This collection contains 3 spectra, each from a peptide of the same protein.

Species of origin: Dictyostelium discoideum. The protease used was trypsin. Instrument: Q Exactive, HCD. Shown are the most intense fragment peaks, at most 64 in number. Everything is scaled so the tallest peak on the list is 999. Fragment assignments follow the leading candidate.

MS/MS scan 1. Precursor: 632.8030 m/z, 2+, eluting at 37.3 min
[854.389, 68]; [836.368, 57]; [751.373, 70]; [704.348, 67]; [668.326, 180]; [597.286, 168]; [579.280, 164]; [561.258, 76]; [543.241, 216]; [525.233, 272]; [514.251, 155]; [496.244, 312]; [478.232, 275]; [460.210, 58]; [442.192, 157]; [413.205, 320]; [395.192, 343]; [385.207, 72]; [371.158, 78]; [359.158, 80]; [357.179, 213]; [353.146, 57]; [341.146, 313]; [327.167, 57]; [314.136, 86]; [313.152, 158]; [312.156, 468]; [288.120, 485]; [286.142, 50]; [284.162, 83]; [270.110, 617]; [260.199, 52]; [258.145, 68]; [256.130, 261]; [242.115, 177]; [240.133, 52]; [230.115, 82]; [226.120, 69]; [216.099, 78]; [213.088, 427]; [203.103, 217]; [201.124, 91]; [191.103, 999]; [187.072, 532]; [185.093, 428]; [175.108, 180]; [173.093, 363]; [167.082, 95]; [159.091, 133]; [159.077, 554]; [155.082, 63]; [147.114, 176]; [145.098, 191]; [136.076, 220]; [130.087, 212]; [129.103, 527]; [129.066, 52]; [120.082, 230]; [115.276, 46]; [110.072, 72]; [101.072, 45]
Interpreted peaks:
159.077  a2
173.093  y2-H2O
187.072  b2
191.103  y2
270.110  b3-H2O
288.120  b3
312.156  int. PDV
314.136  int. TPD
341.146  b4-H2O
359.158  b4
413.205  int. TPDV
442.192  b5-H2O
460.210  b5
514.251  int. PDVTT
543.241  b6-H2O
561.258  b6
704.348  y7
854.389  b9-H2O
Peptide: DATATTPDVTTTA
Confidence: 99%
Could also be: none in contention

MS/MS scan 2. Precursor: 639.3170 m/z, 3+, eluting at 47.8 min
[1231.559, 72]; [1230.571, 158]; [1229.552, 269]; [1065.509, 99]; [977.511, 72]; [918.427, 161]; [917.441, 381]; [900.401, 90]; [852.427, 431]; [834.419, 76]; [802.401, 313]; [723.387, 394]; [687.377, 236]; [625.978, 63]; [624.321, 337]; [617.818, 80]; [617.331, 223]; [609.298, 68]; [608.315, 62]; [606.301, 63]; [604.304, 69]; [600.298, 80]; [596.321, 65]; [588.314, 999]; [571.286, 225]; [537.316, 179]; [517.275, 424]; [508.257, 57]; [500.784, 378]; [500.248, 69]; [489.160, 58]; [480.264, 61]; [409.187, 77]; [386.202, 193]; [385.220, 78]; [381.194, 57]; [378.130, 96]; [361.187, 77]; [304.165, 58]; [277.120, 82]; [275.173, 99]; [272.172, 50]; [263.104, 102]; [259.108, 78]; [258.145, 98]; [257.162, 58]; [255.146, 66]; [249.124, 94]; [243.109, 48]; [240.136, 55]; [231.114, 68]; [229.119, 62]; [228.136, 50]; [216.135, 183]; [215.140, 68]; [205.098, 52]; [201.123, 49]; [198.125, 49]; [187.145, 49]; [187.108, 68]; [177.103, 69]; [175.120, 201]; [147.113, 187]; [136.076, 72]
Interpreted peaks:
147.113  y1
177.103  int. GF-CO
198.125  b2-H2O
201.123  int. VE-CO
205.098  int. GF
216.135  b2
229.119  int. VE
243.109  int. NQ
249.124  int. EF-CO
255.146  b3-H2O
257.162  y2-H2O
258.145  y2-NH3
259.108  int. EF-H2O
263.104  int. FD
275.173  y2
277.120  int. EF
304.165  int. GFV
378.130  int. FDD
385.220  y3-H2O
386.202  y3-NH3
409.187  int. GFGF
500.248  b9++
517.275  y4
571.286  y5-NH3
588.314  y5
596.321  a6
606.301  b6-H2O
624.321  b6
687.377  y6
723.387  b7
802.401  y7
834.419  b8-H2O
852.427  b8
900.401  y8-NH3
917.441  y8
1229.552  b11
Peptide: SKGFGFVEFDDVANQQK
Confidence: 99%
Could also be: none in contention

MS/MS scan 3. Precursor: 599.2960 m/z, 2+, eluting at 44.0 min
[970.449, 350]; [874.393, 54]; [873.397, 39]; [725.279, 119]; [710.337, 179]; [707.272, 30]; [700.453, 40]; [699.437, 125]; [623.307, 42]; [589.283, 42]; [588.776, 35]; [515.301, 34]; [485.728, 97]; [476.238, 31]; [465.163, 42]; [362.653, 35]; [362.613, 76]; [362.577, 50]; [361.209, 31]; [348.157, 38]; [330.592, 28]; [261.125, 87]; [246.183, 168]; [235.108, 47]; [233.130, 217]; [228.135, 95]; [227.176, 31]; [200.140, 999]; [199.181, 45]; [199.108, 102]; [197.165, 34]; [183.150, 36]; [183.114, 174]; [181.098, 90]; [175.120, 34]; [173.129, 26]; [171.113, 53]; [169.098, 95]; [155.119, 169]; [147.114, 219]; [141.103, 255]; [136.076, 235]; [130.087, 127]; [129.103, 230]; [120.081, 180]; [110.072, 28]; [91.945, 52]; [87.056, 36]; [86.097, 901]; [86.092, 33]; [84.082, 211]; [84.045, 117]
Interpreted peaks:
84.082  imm K-NH3
86.097  imm L/I
87.056  a1
120.081  imm F
129.103  y1-H2O
130.087  y1-NH3
136.076  imm Y
147.114  y1
200.140  a2
228.135  b2
233.130  int. PY-CO
235.108  int. SF
246.183  y2
261.125  int. PY
348.157  int. PYS
361.209  y3
465.163  int. SFDD
476.238  y4
485.728  y8++
623.307  y5
710.337  y6
725.279  int. PYSFDD
873.397  y7
970.449  y8
Peptide: NIPYSFDDVK
Confidence: 99%
Could also be: none in contention

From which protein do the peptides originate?
RNA-binding region RNP-1 domain-containing protein (DDB_G0284167, Q54Q30).

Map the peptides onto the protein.
NIPYSFDDVK (206-215), SKGFGFVEFDDVANQQK (239-255), DATATTPDVTTTA (281-293).

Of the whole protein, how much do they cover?
Sequence coverage is 14% (40 of 293 residues).